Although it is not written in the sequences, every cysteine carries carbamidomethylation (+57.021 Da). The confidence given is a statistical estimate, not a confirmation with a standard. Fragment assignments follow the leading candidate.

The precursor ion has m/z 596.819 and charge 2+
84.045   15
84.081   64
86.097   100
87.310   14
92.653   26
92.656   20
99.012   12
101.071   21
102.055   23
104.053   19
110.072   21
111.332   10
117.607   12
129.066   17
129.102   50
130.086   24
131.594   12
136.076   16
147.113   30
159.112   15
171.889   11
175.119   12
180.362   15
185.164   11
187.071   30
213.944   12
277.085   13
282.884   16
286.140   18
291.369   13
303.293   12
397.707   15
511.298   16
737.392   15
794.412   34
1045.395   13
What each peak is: 147.113 y1 +K, 511.298 y4 +LHN, 737.392 y6 +PE, 794.412 y7 +G, 397.707 y7²⁺, 187.071 b2 +EG, 286.140 b3 +V, 129.102 y1-H2O, 130.086 y1-NH3, 102.055 a1, 84.045 imm. E-H2O, 84.081 imm. K-NH3, 86.097 imm. L/I, 110.072 imm. H
Rank 1: EGVIGPELHNK (very strong, 99%)
Modifications: none
Bond coverage: 6 of 10
Protein: Plectin b (LOC115567390, A0A671WSJ2)
Organism: Sparus aurata
Residues the ladder does not order: E1-G2, P6-E7, L8-N10

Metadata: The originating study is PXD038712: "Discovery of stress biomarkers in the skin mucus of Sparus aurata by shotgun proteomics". The sample comes from Sparus aurata. Recorded for this sample: material: skin mucus; treatment: hypoxia. Digest: trypsin. The peptides were measured on Q Exactive.